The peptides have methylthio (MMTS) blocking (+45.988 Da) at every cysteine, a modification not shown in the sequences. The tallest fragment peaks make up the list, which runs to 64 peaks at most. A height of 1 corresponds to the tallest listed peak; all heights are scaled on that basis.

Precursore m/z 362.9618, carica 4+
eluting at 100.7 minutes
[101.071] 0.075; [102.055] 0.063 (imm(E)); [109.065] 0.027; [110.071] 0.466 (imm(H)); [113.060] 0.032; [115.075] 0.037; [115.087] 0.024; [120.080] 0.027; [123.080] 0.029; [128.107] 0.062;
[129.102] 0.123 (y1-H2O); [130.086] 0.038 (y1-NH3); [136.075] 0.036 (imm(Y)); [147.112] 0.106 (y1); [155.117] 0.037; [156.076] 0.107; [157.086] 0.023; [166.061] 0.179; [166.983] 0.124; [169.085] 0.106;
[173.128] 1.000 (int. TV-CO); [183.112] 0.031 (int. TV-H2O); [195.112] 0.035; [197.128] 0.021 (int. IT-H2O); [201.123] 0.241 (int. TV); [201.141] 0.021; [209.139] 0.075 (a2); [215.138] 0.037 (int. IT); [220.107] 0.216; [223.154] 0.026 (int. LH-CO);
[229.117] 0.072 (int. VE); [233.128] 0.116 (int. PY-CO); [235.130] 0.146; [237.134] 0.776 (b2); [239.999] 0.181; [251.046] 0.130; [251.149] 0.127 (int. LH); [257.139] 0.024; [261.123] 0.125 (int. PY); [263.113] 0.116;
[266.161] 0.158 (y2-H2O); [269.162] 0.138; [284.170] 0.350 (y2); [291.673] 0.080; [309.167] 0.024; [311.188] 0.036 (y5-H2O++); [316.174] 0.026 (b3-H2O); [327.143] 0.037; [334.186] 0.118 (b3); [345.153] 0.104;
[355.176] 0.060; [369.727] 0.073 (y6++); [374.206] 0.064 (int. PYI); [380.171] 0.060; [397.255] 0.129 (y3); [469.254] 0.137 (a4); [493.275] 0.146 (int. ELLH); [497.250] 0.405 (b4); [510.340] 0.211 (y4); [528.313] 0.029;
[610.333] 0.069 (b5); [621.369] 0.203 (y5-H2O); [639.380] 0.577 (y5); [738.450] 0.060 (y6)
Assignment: VHPYITVELLHK (confidence 0.99)
Modified residues: none | Error: -0.4 ppm | Bonds covered: 10 of 11 | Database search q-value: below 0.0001 | Protein: Protein SOP4 (SOP4, P39543) | Protein's organism: Saccharomyces cerevisiae | Measured neutral mass: 1447.818 Da

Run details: Sample from Saccharomyces cerevisiae. Conditions of this sample: material: whole cell lysate, affinity pulldown eluate; medium: YPD; time: mid-exponential phase. The enzyme used for digestion was trypsin. Instrument for these spectra: Q Exactive.